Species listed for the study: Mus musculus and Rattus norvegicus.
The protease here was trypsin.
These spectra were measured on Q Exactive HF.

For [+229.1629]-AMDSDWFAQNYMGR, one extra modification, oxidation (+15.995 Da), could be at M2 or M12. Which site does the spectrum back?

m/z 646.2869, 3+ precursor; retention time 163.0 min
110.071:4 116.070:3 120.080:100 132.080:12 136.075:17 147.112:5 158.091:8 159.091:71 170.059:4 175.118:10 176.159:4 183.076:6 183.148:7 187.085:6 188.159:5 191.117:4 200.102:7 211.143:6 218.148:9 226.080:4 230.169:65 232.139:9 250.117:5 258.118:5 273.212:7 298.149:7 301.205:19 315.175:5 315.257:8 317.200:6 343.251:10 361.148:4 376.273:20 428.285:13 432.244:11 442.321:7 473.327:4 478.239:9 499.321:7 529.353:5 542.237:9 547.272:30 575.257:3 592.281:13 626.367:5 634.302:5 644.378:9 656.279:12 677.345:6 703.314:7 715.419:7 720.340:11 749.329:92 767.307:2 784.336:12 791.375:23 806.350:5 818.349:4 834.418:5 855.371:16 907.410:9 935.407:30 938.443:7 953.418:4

When tested against b3 at 547.272, b5 at 749.329 and b6 at 935.407, the placement at M12 holds and the placement at M2 does not. M12 bears the modification, and the peptide is [+229.1629]-AMDSDWFAQNYM[+15.9949]GR.

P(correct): 0.99
Interpreted peaks: {"imm F": 120.080, "imm Y": 136.075, "y1-NH3": 158.091, "imm W": 159.091, "y1": 175.118, "int AQ": 200.102, "intact tag": 230.169, "y2": 232.139, "a1": 273.212, "b1": 301.205, "y3-CH4SO": 315.175, "b2": 432.244, "y4-CH4SO": 478.239, "y4": 542.237, "b3": 547.272, "y5-CH4SO": 592.281, "b4": 634.302, "y5": 656.279, "y6-CH4SO": 720.340, "b5": 749.329, "y6-NH3": 767.307, "y6": 784.336, "y7-CH4SO": 791.375, "y7": 855.371, "a6": 907.410, "b6": 935.407, "y8-CH4SO": 938.443}